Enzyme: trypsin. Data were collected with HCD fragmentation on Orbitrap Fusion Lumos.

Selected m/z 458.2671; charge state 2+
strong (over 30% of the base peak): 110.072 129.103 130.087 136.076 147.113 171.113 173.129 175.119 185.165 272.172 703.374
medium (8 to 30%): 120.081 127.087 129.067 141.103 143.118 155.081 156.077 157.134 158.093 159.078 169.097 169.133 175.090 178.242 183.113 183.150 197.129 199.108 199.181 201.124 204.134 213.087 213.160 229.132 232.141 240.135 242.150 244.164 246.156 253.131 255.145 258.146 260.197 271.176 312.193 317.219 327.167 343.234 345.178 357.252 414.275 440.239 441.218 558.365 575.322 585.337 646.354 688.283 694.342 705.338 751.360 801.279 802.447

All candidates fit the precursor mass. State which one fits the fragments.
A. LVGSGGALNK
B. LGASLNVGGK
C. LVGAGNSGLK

Final answer: C, LVGAGNSGLK.

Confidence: very strong, 99%
Ions assigned: y1 at 147.113; y2 at 260.197; y3 at 317.219; y7 at 646.354; y8 at 703.374; y9 at 802.447; b2 at 213.160; y1-18 at 129.103; y1-17 at 130.087; a2 at 185.165; int(SGL-18) at 240.135; int(SGL) at 258.146